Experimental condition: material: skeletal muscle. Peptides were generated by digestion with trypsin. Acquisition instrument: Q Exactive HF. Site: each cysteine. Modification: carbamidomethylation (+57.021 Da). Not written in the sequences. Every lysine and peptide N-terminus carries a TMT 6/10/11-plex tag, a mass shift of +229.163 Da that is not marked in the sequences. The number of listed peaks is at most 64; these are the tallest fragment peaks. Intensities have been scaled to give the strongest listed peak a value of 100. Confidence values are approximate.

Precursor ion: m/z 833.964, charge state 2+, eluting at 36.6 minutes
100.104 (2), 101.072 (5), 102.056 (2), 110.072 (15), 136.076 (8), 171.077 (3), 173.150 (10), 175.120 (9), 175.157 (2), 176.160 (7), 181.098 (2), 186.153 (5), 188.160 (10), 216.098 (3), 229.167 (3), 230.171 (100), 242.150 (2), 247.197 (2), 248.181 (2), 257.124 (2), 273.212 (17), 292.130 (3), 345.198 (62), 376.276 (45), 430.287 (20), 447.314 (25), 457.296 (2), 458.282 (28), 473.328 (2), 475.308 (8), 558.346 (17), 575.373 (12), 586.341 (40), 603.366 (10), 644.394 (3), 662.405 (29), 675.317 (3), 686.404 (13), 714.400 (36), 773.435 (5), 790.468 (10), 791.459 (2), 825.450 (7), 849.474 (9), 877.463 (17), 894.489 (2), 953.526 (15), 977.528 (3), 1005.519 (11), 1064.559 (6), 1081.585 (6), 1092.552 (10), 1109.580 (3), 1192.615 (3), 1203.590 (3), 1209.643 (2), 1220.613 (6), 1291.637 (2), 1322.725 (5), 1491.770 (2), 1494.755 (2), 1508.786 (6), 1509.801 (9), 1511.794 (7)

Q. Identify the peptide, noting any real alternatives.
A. DLQQYQSQAK
Posterior probability: 99%
Close rivals: none close

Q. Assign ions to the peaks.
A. 101.07 -> immonium Q; 136.08 -> immonium Y; 216.10 -> int QS; 230.17 -> intact tag; 242.15 -> int LQ; 257.12 -> int QQ; 292.13 -> int QY; 345.20 -> b1; 376.28 -> y1; 430.29 -> a2; 447.31 -> y2; 458.28 -> b2; 558.35 -> a3; 575.37 -> y3; 586.34 -> b3; 644.39 -> y4-H2O; 662.41 -> y4; 686.40 -> a4; 714.40 -> b4; 773.44 -> y5-NH3; 790.47 -> y5; 825.45 -> parent-NH3(2+); 849.47 -> a5; 877.46 -> b5; 953.53 -> y6; 977.53 -> a6; 1005.52 -> b6; 1064.56 -> y7-NH3; 1081.59 -> y7; 1092.55 -> b7; 1192.62 -> y8-NH3; 1203.59 -> b8-NH3; 1209.64 -> y8; 1220.61 -> b8; 1322.73 -> y9

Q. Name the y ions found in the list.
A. y1, y2, y3, y4, y5, y6, y7, y8 and y9.

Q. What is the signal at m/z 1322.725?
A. The ion y9 accounts for m/z 1322.725: the last 9 residues (LQQYQSQAK), charge 1+.

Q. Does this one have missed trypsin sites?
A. No.

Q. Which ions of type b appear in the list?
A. b1, b2, b3, b4, b5, b6, b7 and b8.